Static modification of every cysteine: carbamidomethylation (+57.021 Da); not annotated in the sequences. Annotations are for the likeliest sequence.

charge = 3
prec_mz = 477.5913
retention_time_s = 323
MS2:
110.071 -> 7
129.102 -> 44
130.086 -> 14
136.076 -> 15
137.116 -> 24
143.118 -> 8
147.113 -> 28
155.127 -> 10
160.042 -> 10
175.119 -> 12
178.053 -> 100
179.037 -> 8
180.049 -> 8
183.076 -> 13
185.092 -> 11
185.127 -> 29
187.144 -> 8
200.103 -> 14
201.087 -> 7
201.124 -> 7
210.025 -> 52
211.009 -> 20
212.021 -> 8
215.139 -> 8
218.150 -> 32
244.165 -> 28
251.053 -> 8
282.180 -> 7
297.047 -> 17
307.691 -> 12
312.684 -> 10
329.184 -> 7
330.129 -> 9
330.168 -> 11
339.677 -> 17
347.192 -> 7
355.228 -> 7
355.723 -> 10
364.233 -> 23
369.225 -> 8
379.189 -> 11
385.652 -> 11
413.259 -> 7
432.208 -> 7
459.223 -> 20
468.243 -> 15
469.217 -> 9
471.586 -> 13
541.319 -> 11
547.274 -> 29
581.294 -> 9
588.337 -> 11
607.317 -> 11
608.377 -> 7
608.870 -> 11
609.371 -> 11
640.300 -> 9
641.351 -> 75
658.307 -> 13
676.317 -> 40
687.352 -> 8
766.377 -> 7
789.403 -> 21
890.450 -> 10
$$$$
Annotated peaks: 147.113 y1 +K, 218.150 y2 +A, 347.192 y3 +E, 547.274 y5 +AE, 676.317 y6 +E, 789.403 y7 +L, 890.450 y8 +T, 413.259 b3 +RKQ, 541.319 b4 +Q, 607.317 b10²⁺, 129.102 y1-H2O, 130.086 y1-NH3, 201.124 y2-NH3, 329.184 y3-H2O, 330.168 y3-NH3, 658.307 y6-H2O, 312.684 b5-H2O²⁺, 369.225 b6-H2O²⁺, 471.586 precursor-H2O³⁺, 330.129 internal EAE
Peptide call: RKQQTLEAEEAK (99%)
Mods: none
Precursor mass error: -0.3 ppm
Intensity explained: 32%
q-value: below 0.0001
Protein: Drebrin (DBN1, Q16643)
Location: 237-248
Neutral mass: 1429.752 Da
Stretches of unproven order: R1-Q3, A8-E9

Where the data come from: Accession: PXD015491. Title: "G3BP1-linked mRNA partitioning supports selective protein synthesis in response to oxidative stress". Sampled organism(s): Homo sapiens. The study asks how the stress granule nucleator G3BP1 partitions mRNAs and proteins under arsenite-induced oxidative stress in prostate cancer PC-3 cells. For proteomics, APEX proximity labelling compared heavy SILAC cells expressing APEX-G3BP1 with light SILAC cells expressing empty APEX vector, with or without arsenite. Biotinylated proteins were pulled down with streptavidin and the light and heavy samples were mixed per run. Sample details: strain: PC-3; material: cells; extract: streptavidin pull-down of APEX-biotinylated proteins; silac mix: light empty-vector APEX control and heavy APEX-G3BP1. Proteolysis was carried out with trypsin. MS/MS on Orbitrap Fusion Lumos, fragmentation by HCD.